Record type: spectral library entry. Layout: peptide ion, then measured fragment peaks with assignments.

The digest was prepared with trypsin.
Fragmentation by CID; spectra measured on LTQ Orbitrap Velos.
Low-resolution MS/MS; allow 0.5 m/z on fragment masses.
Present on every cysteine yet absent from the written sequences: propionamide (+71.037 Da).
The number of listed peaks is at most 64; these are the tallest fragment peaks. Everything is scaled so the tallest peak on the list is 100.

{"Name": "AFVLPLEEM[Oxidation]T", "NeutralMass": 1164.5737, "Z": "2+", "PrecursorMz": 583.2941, "mz_values": [219.02, 273.13, 318.07, 360.06, 396.22, 403.29, 421.96, 431.27, 445.97, 446.81, 470.24, 481.41, 484.08, 511.10, 512.06, 523.59, 525.33, 531.55, 532.40, 533.55, 537.15, 538.33, 539.32, 542.01, 548.29, 551.65, 555.22, 564.45, 565.32, 566.34, 567.29, 570.71, 571.39, 573.66, 574.45, 598.65, 607.26, 608.11, 625.01, 641.43, 652.22, 670.27, 679.59, 680.75, 684.86, 685.53, 700.66, 717.35, 735.33, 744.46, 745.65, 750.60, 752.21, 761.28, 767.21, 768.13, 770.42, 786.27, 830.55, 848.42, 890.54, 891.43, 929.55, 1046.61], "intensity_values": [5, 4, 28, 4, 10, 8, 4, 41, 27, 5, 4, 5, 6, 4, 5, 7, 8, 7, 7, 5, 4, 5, 6, 9, 4, 4, 16, 6, 26, 15, 5, 14, 10, 6, 18, 5, 4, 7, 7, 6, 4, 7, 5, 4, 9, 6, 5, 17, 100, 4, 4, 7, 7, 10, 12, 5, 22, 4, 8, 10, 5, 4, 5, 4], "ion": ["", "", "b3", "", "y3", "a4", "", "b4", "", "", "", "", "", "", "", "", "y4", "", "", "", "", "", "", "", "", "", "", "", "", "", "", "", "", "", "precursor-18^2+", "", "", "", "", "b6", "", "", "", "", "", "", "", "y6-18", "y6", "", "", "", "", "", "", "", "b7", "", "", "y7", "", "", "y8-18", "b9"]}
Reliability: secure, 99%

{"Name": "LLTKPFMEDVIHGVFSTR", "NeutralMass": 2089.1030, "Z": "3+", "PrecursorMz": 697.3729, "mz_values": [402.38, 508.49, 510.32, 538.54, 548.11, 565.67, 588.32, 609.42, 622.28, 642.40, 643.26, 653.54, 659.99, 666.45, 667.44, 671.18, 679.45, 680.43, 682.88, 685.05, 685.86, 687.75, 688.60, 713.11, 741.70, 769.67, 770.61, 775.80, 790.97, 791.70, 793.14, 803.46, 804.48, 805.39, 809.22, 810.03, 816.78, 818.18, 819.03, 832.55, 847.53, 848.42, 850.60, 852.77, 853.62, 866.66, 882.16, 883.16, 898.33, 916.62, 917.65, 923.30, 924.32, 932.77, 933.59, 953.27, 969.53, 980.69, 1075.70, 1076.61, 1174.69, 1175.63, 1287.75, 1288.75], "intensity_values": [13, 8, 5, 3, 6, 3, 7, 4, 13, 5, 3, 3, 8, 25, 9, 3, 6, 5, 4, 4, 3, 4, 13, 6, 4, 5, 4, 4, 4, 3, 3, 24, 9, 3, 5, 3, 4, 100, 26, 3, 5, 8, 3, 3, 3, 4, 8, 3, 3, 5, 3, 8, 3, 23, 7, 3, 3, 5, 5, 4, 4, 3, 6, 4], "ion": ["y7^2+", "y9^2+", "y4", "b9^2+", "", "", "", "y5", "y16^3+", "", "", "", "y17^3+", "y6", "y6 isotope", "", "", "", "", "", "", "", "", "b12^2+", "", "", "", "", "b14^2+", "", "", "y7", "y7 isotope", "", "", "", "", "y14^2+", "", "", "", "", "", "", "", "", "y15^2+", "", "", "y8", "y8 isotope", "", "", "y16^2+", "", "", "", "", "b9", "b9 isotope", "b10", "b10 isotope", "b11", "b11 isotope"]}
Reliability: secure, 99%